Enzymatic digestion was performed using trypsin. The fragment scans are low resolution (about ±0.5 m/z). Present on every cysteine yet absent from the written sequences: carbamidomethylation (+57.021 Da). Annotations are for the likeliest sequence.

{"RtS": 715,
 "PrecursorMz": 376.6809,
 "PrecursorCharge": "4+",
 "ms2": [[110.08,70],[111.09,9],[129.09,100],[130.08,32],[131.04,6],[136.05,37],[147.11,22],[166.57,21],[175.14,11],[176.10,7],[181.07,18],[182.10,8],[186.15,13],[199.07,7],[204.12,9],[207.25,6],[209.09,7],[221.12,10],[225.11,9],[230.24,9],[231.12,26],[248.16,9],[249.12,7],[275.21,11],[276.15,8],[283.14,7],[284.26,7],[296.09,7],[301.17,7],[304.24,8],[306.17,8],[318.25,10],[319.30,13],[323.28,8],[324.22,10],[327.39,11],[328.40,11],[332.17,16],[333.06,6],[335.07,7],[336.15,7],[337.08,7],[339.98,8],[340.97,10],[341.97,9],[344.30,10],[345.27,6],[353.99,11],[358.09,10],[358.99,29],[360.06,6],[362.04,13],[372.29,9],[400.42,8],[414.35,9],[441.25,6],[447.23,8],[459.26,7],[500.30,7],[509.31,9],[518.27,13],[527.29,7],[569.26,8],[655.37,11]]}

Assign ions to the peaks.
immonium H 110.08
y1-H2O 129.09
immonium Y 136.05
y1 147.11
y3^2+ 166.57
y2 275.21
y3 332.17
y4 447.23
y9^2+ 509.31
y5 518.27
y6 655.37

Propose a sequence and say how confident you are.
DM[+15.9949]HSAYKHADGKK (0.99)

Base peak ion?
m/z 129.09 represents y1-H2O, namely the last residue (K), charge 1+ after loss of water.

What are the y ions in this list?
y1, y2, y3, y4, y5, y6 and y9.

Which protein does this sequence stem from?
U1 small nuclear ribonucleoprotein 70 kDa (Snrnp70, Q62376), residues 156 to 168.